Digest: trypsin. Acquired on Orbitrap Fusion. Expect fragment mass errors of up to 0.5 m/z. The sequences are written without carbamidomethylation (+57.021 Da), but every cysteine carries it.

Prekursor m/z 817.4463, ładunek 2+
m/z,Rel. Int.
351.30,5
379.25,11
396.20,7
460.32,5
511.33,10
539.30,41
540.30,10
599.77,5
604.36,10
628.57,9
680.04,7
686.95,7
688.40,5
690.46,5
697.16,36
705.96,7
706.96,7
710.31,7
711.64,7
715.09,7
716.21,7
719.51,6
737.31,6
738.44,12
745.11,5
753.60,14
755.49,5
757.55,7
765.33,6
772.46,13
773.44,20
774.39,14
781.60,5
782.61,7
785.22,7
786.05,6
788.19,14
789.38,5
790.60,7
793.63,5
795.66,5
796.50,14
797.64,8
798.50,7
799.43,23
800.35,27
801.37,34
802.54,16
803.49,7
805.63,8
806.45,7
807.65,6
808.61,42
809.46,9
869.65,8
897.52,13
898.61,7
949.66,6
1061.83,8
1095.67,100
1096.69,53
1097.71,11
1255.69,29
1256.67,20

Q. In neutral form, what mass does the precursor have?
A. The expression (m/z − 1.00728) × 2 evaluates to 1632.878 Da.

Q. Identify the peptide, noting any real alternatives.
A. AGLHCPTPQVIATIR (very strong)

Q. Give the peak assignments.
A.
a4 351.30
b4 379.25
y4 460.32
a5 511.33
b5 539.30
b5 isotope 540.30
y11^2+ 628.57
y12^2+ 697.16
b7 737.31
y13^2+ 753.60
precursor-H2O^2+ 808.61
y8 897.52
y8 isotope 898.61
y10 1095.67
y10 isotope 1096.69
y11 1255.69
y11 isotope 1256.67

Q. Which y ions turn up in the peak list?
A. y4, y8, y10, y11, y12 and y13.

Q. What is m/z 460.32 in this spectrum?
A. You are looking at y4 at m/z 460.32, which corresponds to the last 4 residues (ATIR), charge 1+.

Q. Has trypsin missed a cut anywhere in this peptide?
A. None.